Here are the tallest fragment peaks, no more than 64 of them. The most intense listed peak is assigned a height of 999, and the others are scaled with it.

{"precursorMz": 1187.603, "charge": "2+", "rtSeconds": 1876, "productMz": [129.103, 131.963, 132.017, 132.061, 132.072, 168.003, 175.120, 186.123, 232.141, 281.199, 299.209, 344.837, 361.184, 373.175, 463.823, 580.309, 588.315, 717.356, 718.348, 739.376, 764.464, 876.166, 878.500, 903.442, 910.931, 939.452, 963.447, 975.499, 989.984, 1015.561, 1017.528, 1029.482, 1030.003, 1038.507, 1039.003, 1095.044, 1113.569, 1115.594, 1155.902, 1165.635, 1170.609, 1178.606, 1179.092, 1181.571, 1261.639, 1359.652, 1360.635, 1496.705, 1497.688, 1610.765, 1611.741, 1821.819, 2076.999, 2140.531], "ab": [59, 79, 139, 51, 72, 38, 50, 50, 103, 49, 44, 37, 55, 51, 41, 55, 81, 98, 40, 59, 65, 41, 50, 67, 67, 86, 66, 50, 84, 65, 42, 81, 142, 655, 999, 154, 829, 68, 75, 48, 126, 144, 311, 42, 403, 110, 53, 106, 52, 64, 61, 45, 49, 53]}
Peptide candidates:
* GKLPTGPINHMDPLWEQVEGR (confidence 99%)
Formula: C105H164N30O31S; Monoisotopic mass: 2373.1899 Da; Matched intensity: 77%; Bonds covered: 15 of 20; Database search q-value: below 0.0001; Species: Akkermansia muciniphila; Observed mass: 2373.191 Da; Stretches of unproven order: G1-K2, P7-I8, M11-D12, P13-L14, Q17-V18
Explained peaks: {"175.120": "y1", "186.123": "b2", "232.141": "y2", "281.199": "b3-H2O", "299.209": "b3", "361.184": "y3", "580.309": "internal PTGPIN", "588.315": "y5", "717.356": "y6", "764.464": "b8", "878.500": "b9", "903.442": "y7", "910.931": "y15++", "939.452": "y16++", "989.984": "y17++", "1015.561": "b10", "1029.482": "y18-H2O++", "1030.003": "y18-NH3++", "1038.507": "y18++", "1039.003": "y18++ M+1", "1095.044": "y19++", "1113.569": "y9", "1178.606": "p-H2O++", "1179.092": "p-NH3++", "1261.639": "b12", "1359.652": "y11", "1496.705": "y12", "1610.765": "y13"}

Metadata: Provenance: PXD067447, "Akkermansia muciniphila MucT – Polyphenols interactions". This sample is of Akkermansia muciniphila ATCC BAA-835 origin. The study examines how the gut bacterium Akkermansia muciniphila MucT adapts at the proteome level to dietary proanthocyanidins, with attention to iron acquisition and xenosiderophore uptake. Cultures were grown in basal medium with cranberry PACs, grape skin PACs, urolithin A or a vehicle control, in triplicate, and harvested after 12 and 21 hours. Sample conditions: strain: MucT (ATCC BAA-835); material: cells; medium: basal medium; treatment: vehicle control; time: 12 h. Digestion: trypsin. Instrument: Orbitrap Exploris 480; fragmentation: HCD.